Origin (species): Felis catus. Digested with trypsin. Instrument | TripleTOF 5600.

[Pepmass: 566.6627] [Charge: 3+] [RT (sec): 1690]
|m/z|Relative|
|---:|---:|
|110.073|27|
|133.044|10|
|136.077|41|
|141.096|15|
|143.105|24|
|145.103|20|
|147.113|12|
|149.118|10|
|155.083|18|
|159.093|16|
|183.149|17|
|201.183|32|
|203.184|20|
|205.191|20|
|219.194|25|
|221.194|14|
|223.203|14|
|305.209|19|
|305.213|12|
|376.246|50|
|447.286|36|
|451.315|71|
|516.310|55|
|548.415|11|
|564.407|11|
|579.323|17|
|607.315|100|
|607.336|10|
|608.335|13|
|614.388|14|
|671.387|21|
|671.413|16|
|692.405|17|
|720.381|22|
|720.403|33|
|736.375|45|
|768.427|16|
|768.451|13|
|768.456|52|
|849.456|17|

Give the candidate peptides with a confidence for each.
#1 [+304.2054]-AAC[+57.0215]LPLPGYK[+304.2054] (99%)

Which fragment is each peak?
{"immonium C(cam)": 133.04, "immonium Y": 136.08, "internal PG": 155.08, "cleaved tag": 305.21, "b1": 376.25, "b2": 447.29, "y1": 451.32, "a3": 579.32, "b3": 607.32, "y2": 614.39, "y3": 671.41, "a4": 692.41, "b4": 720.40, "y4": 768.46}

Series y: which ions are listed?
y1, y2, y3 and y4.

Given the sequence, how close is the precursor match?
The m/z should be 566.6671 in theory, so the error is -7.8 ppm.

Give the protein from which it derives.
Lymphocyte cytosolic protein 1 (LCP1, A0ABI7ZKA3), residues 164 to 173.

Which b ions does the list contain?
b1, b2, b3 and b4.